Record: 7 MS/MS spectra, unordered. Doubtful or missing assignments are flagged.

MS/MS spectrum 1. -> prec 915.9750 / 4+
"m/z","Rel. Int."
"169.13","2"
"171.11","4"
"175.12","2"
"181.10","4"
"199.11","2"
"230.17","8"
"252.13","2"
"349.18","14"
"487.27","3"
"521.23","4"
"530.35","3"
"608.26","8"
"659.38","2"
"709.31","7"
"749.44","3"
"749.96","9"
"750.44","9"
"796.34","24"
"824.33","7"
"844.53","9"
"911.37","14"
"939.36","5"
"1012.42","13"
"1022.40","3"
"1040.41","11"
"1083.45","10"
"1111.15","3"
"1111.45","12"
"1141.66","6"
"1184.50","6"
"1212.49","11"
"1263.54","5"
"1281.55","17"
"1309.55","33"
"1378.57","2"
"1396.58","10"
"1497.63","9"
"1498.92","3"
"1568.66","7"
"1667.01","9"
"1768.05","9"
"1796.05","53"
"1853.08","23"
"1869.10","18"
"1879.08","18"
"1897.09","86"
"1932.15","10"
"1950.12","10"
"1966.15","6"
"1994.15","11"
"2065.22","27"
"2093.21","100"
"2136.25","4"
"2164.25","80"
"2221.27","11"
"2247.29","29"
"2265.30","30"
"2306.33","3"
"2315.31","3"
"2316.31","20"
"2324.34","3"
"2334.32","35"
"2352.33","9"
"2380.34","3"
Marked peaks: 171.11 = VA internal; 175.12 = y1; 181.10 = TP-H2O internal; 199.11 = TP internal; 230.17 = cleaved tag; 349.18 = y3; 487.27 = b2; 521.23 = y5; 608.26 = y6; 709.31 = y7; 749.96 = b7²⁺; 796.34 = y8; 844.53 = b3; 911.37 = y9; 1012.42 = y10; 1083.45 = y11; 1141.66 = b6; 1184.50 = y12; 1263.54 = y13-H2O; 1281.55 = y13; 1378.57 = y14-H2O; 1396.58 = y14; 1497.63 = y15; 1498.92 = b7; 1568.66 = y16; 1667.01 = b9; 1768.05 = a10; 1796.05 = b10; 1869.10 = a11; 1879.08 = b11-H2O; 1897.09 = b11; 1966.15 = a12; 1994.15 = b12; 2065.22 = a13; 2093.21 = b13; 2136.25 = a14; 2164.25 = b14; 2247.29 = b15-H2O; 2265.30 = b15; 2352.33 = a16; 2380.34 = b16
Possible identities:
- (+229.16)-QEK(+229.16)PAEK(+229.16)PAETPVATS(+27.99)PTATDSTSGDSSR, probability 35%
- (+229.16)-QEK(+229.16)PAEK(+229.16)PAETPVATSPTAT(+27.99)DSTSGDSSR, probability 25%
- (+229.16)-QEK(+229.16)PAEK(+229.16)PAETPVATSPTATDS(+27.99)TSGDSSR, probability 20%
- (+229.16)-QEK(+229.16)PAEK(+229.16)PAETPVATSPT(+27.99)ATDSTSGDSSR, probability 5%
Too few site-determining ions to place the modification firmly.

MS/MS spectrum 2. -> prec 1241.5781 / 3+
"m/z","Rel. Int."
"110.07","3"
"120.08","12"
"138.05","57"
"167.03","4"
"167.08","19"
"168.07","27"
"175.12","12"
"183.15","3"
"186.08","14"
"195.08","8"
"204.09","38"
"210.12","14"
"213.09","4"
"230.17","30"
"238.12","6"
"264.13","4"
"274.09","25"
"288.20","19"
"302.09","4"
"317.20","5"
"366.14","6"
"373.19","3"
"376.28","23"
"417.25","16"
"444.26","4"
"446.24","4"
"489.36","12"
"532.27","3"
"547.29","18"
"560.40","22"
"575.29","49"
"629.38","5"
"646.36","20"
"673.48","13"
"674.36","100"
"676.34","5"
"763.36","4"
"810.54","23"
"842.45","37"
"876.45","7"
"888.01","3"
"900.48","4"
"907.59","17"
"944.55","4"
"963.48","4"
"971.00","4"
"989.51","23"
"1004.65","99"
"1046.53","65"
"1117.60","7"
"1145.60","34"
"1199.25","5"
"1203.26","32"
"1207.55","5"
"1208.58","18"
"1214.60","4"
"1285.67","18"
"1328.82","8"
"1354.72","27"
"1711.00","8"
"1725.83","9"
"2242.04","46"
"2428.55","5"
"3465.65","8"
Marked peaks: 120.08 = Imm-F; 175.12 = y1; 230.17 = cleaved tag; 288.20 = y2; 317.20 = b1; 417.25 = y3; 532.27 = y4; 547.29 = b3; 676.34 = b4; 763.36 = b5; 876.45 = b6; 900.48 = y8-H3PO4; 963.48 = b7; 971.00 = y17-H3PO4²⁺; 1207.55 = b9; 1208.58 = y20²⁺
Possible identities:
- (+229.16)-STEESLSEDVFTESELSPIREELVS(+79.97)SDELR picked at isotope +1, probability 45%
- (+229.16)-STEESLSEDVFTESELSPIREELVSS(+79.97)DELR picked at isotope +1, probability 35%
- something else, probability 20%
Too few site-determining ions to place the modification firmly.

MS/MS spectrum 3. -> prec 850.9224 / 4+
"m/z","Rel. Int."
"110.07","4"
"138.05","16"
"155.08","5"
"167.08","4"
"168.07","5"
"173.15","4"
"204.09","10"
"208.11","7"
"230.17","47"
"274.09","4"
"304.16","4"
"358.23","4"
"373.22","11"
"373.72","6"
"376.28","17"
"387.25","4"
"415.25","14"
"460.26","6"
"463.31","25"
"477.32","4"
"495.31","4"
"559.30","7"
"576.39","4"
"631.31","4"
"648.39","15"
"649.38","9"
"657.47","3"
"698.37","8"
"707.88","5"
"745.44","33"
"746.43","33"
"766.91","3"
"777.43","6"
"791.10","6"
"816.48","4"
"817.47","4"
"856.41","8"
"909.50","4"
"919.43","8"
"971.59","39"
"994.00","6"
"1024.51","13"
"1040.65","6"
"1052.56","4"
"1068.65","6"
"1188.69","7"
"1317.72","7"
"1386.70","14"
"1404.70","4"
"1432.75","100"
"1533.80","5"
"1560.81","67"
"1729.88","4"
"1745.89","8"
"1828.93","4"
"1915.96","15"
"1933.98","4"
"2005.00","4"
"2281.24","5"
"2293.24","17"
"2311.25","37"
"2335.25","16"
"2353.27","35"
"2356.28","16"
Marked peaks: 230.17 = cleaved tag; 373.22 = y5²⁺; 376.28 = y1; 460.26 = b2; 463.31 = y2; 648.39 = y4; 707.88 = b8-H2O²⁺; 745.44 = y5; 816.48 = y6; 994.00 = b14-NH3²⁺; 1188.69 = b6; 1317.72 = b7; 1432.75 = b8; 1560.81 = b9; 1828.93 = b12-NH3; 1915.96 = b13-NH3
Possible identities:
- (+229.16)-TEIK(+229.16)EEEDQPSTSATQSS(+79.97)PAPGQSK(+229.16) picked at isotope +1, probability 45%
- (+229.16)-TEIK(+229.16)EEEDQPSTSATQS(+79.97)SPAPGQSK(+229.16) picked at isotope +1, probability 15%
- (+229.16)-TEIK(+229.16)EEEDQPSTS(+79.97)ATQSSPAPGQSK(+229.16) picked at isotope +1, probability 10%
- (+229.16)-TEIK(+229.16)EEEDQPS(+79.97)TSATQSSPAPGQSK(+229.16) picked at isotope +1, probability 10%
- something else, probability 20%
Too few site-determining ions to place the modification firmly.

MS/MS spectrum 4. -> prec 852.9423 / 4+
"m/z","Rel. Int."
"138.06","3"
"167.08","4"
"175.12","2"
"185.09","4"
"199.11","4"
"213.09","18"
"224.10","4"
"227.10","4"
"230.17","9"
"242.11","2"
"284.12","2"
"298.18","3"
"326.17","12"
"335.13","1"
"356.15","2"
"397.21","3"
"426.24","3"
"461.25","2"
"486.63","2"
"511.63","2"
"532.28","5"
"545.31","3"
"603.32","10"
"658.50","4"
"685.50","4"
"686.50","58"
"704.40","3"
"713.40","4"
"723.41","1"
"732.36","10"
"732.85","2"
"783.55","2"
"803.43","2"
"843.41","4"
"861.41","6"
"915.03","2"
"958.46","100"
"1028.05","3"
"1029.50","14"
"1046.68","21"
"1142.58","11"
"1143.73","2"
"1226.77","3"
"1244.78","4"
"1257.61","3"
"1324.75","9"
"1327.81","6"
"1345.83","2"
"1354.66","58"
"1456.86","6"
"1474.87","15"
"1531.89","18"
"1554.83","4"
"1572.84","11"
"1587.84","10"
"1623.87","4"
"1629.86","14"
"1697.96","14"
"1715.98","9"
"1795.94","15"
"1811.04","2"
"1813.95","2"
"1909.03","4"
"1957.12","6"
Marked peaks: 167.08 = PS-H2O internal; 175.12 = y1; 185.09 = PS internal; 199.11 = PT internal; 213.09 = PD internal; 224.10 = GPS-H2O internal; 227.10 = PE internal; 230.17 = cleaved tag; 242.11 = GPS internal; 284.12 = EGP internal; 298.18 = PSL internal; 326.17 = PDL internal; 356.15 = PEE internal; 397.21 = PDLA internal; 426.24 = PSLQ internal; 461.25 = y4; 532.28 = y5; 603.32 = y6; 658.50 = a2; 686.50 = b2; 713.40 = b9-H2O²⁺; 732.36 = y7; 732.85 = y14-H2O²⁺; 783.55 = b3; 861.41 = y8; 915.03 = b14-H3PO4²⁺; 958.46 = y9; 1028.05 = b15²⁺; 1029.50 = y10; 1046.68 = b6-H3PO4; 1142.58 = y11; 1143.73 = b7-H3PO4; 1244.78 = b8-H3PO4; 1257.61 = y12; 1324.75 = b8-H2O; 1345.83 = b9-H3PO4; 1354.66 = y13; 1474.87 = b10-H3PO4; 1531.89 = b11-H3PO4; 1554.83 = b10-H2O; 1572.84 = b10; 1629.86 = b11; 1715.98 = b13-H3PO4; 1795.94 = b13-H2O; 1813.95 = b13; 1909.03 = b14-H2O; 1957.12 = b15-H3PO4
Possible identities:
- (+229.16)-VK(+229.16)PPPS(+79.97)PTTEGPSLQPDLAPEEAAGTQR, probability 95%

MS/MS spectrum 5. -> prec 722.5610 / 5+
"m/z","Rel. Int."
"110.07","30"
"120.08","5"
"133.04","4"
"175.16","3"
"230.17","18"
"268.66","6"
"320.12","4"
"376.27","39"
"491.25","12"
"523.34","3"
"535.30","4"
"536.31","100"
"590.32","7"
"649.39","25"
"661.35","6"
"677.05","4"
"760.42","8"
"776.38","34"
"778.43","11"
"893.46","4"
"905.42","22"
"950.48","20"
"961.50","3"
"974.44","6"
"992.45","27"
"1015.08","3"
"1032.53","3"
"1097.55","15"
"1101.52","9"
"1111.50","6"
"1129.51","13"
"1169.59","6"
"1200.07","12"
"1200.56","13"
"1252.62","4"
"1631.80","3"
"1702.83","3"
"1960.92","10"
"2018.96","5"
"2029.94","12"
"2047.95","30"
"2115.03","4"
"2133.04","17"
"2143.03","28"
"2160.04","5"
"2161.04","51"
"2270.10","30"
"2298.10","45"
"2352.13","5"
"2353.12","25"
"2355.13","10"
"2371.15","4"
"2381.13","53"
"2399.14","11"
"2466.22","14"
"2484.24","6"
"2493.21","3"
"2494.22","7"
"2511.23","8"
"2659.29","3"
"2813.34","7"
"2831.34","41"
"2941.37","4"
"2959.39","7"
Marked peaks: 110.07 = Imm-H; 120.08 = Imm-F; 133.04 = Imm-C(cam); 230.17 = cleaved tag; 268.66 = y2²⁺; 320.12 = FGD internal; 376.27 = y1; 491.25 = b2; 536.31 = y2; 590.32 = b3; 649.39 = y3; 661.35 = b4; 760.42 = y4-H2O; 776.38 = b5; 778.43 = y4; 893.46 = y5; 905.42 = b6; 950.48 = y6; 974.44 = b7-H2O; 992.45 = b7; 1097.55 = y7; 1101.52 = a8; 1111.50 = b8-H2O; 1129.51 = b8; 1200.07 = b17²⁺; 1960.92 = b13; 2029.94 = b14-H2O; 2047.95 = b14; 2133.04 = a15; 2143.03 = b15-H2O; 2161.04 = b15; 2270.10 = a16; 2298.10 = b16; 2371.15 = a17; 2381.13 = b17-H2O; 2399.14 = b17; 2494.22 = b18-H2O; 2659.29 = b19; 2813.34 = b21-H2O; 2831.34 = b21
Possible identities:
- (+229.16)-TC(+57.02)VADESHAGC(+57.02)E(+57.02)K(+229.16)SLHTLFGDELC(+57.02)K(+229.16), probability 50%
- (+229.16)-TC(+57.02)VADESHAGC(+57.02)EK(+229.16)SLH(+57.02)TLFGDELC(+57.02)K(+229.16), probability 25%
- something else, probability 25%
Too few site-determining ions to place the modification firmly.

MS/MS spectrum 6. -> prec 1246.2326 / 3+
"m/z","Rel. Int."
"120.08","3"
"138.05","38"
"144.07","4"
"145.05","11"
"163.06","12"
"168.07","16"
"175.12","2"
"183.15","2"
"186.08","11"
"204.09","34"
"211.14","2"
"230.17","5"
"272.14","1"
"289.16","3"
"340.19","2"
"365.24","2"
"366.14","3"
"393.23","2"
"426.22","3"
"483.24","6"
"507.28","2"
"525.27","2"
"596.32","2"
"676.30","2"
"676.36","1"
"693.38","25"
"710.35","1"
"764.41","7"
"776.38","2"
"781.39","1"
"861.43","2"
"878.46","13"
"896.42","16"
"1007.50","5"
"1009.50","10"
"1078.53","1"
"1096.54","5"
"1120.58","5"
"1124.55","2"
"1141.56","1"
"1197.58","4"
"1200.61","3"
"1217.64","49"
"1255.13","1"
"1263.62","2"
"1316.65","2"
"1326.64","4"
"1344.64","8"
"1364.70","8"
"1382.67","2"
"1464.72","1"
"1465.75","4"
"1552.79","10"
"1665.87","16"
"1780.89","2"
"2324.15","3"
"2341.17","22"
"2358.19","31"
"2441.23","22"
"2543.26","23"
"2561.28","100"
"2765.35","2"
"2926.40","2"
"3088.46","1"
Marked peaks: 120.08 = Imm-F; 175.12 = y1; 230.17 = cleaved tag; 272.14 = y2-NH3; 289.16 = y2; 693.38 = b5; 896.42 = y7; 1009.50 = y8
Possible identities:
- (+229.16)-GYSGVFPDC(+57.02)TPC(+57.02)HQC(+57.02)FALWDVIIAELT(+79.97)NR picked at isotope +1, probability 55%
- something else, probability 45%

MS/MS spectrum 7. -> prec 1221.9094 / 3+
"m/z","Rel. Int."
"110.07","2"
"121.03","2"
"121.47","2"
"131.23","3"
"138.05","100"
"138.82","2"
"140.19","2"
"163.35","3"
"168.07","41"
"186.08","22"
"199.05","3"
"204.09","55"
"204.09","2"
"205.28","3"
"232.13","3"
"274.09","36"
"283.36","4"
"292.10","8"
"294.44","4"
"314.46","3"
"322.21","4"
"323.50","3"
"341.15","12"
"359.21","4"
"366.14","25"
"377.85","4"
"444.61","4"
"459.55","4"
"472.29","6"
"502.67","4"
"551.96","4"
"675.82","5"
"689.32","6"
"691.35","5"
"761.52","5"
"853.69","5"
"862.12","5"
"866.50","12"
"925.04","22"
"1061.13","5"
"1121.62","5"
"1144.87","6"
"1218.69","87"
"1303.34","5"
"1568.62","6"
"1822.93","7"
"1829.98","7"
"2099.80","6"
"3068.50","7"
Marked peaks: 110.07 = Imm-H; 341.15 = PQD internal; 359.21 = y3; 472.29 = y4; 689.32 = b5-H2O; 866.50 = y8; 1121.62 = y11; 1218.69 = y12; 1822.93 = y17
Possible identities:
- (+229.16)-TSSDSALHTSVM(+15.99)NPS(+79.97)PQDTYPGPTPPSILPSR picked at isotope +1, probability 15%
- (+229.16)-TSSDSALHT(+79.97)SVM(+15.99)NPSPQDTYPGPTPPSILPSR picked at isotope +1, probability 10%
- (+229.16)-T(+79.97)SSDSALHTSVM(+15.99)NPSPQDTYPGPTPPSILPSR picked at isotope +1, probability 5%
- (+229.16)-TSSDS(+79.97)ALHTSVM(+15.99)NPSPQDTYPGPTPPSILPSR picked at isotope +1, probability 5%
- something else, probability 65%
Too few site-determining ions to place the modification firmly.

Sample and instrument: The specimen is from Homo sapiens. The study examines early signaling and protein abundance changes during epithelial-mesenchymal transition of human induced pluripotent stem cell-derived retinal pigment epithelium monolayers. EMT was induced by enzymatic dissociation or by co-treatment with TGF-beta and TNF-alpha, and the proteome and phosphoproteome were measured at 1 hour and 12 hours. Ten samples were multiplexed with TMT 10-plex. Proteolysis was carried out with trypsin. MS/MS acquired on Q Exactive. Multiply charged fragments may be listed at their singly charged m/z, since the data were charge-deconvoluted.